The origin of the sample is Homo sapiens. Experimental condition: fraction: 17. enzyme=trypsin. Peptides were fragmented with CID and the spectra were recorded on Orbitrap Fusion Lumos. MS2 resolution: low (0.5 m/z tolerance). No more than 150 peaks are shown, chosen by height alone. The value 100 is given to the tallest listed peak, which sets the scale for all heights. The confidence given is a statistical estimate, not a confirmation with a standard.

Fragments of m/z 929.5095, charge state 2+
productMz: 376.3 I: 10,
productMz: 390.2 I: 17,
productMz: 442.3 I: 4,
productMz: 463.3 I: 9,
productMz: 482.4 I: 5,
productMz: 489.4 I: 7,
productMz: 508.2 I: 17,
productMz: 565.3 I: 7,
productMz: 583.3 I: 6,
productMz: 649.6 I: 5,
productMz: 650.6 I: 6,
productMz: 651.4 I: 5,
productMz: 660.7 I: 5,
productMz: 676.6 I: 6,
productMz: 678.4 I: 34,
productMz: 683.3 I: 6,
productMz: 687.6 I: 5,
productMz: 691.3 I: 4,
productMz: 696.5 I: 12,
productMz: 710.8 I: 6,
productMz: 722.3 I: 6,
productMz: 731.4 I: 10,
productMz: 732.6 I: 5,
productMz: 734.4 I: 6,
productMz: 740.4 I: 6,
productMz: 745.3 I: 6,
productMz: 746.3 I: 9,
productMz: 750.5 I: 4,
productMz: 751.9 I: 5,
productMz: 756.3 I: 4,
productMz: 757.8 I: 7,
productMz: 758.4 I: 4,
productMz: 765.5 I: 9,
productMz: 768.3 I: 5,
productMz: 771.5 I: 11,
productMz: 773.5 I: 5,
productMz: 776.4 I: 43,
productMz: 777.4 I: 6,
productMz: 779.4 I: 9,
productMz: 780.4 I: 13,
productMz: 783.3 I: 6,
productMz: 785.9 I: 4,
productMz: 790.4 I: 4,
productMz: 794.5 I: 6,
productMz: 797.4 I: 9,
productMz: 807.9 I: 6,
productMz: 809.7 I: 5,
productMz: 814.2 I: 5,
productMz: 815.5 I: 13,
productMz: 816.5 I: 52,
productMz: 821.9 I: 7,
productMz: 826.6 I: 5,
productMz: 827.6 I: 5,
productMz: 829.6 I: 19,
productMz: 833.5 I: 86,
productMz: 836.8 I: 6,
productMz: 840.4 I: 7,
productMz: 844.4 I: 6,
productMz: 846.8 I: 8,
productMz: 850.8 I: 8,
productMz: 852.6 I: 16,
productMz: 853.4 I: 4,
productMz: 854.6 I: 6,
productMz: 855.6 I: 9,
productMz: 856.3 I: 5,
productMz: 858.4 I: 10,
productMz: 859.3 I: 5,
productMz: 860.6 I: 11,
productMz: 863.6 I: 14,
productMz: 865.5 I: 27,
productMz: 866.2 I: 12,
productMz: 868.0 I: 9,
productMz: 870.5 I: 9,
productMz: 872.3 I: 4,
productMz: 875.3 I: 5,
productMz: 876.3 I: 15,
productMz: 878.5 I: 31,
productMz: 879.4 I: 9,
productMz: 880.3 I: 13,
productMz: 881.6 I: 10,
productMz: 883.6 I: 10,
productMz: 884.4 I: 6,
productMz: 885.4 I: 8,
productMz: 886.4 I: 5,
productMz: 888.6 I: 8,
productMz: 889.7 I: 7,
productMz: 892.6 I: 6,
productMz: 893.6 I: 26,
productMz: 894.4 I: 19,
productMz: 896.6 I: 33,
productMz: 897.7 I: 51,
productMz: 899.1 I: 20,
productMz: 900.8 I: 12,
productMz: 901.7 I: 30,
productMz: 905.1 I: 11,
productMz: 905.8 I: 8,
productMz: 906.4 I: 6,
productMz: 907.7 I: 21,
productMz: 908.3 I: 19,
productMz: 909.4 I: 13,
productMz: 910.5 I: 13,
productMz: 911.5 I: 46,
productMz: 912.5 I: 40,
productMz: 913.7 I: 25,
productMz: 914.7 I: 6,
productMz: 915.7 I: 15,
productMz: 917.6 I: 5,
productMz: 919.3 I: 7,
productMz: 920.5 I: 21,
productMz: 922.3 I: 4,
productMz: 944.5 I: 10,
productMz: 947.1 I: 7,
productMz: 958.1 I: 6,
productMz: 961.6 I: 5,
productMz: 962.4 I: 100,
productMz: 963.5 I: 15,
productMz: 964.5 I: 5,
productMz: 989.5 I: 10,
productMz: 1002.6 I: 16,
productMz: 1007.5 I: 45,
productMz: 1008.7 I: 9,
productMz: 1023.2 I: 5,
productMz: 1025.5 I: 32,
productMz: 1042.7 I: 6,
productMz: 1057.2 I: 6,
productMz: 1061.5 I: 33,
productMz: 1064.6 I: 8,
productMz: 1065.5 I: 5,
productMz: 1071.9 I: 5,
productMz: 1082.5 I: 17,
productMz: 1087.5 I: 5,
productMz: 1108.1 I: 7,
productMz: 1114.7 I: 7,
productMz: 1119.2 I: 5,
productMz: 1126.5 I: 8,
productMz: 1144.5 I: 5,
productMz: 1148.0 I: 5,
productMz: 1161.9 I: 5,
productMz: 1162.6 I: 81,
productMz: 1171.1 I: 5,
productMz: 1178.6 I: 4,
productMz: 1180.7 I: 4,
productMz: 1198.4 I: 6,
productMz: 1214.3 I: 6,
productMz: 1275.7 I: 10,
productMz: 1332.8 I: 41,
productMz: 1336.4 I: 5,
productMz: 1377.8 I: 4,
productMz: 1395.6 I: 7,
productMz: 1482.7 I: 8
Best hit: GAGIGGLGITVEGPSESK[TMT6plex]
ID confidence: near certain, 99%
Modifications: a TMT 6/10/11-plex tag on K18; Theoretical neutral mass: 1857.0046 Da; Backbone bonds with an ion: 10 of 17; Protein: Filamin-B (FLNB, O75369); Position in protein: 1355-1372; Protein's organism: Homo sapiens; Neutral mass: 1857.004 Da
What each peak is:
376.3	y1
463.3	y2
776.4	y5
833.5	y6
962.4	y7
1061.5	y8
1162.6	y9
1275.7	y10
1332.8	y11
865.5	y16 2+
583.3	b8
696.5	b9
797.4	b10
896.6	b11
1025.5	b12
1082.5	b13
1395.6	b16
1482.7	b17
758.4	y5-H2O
815.5	y6-H2O
508.2	b7-H2O
565.3	b8-H2O
678.4	b9-H2O
779.4	b10-H2O
878.5	b11-H2O
1007.5	b12-H2O
1064.6	b13-H2O
1377.8	b16-H2O
780.4	y14 2+ or b10-NH3
920.5	precursor-H2O 2+
777.4	y5 13C
879.4	b11-H2O 13C
963.5	y7 13C
1008.7	b12-H2O 13C
1065.5	b13-H2O 13C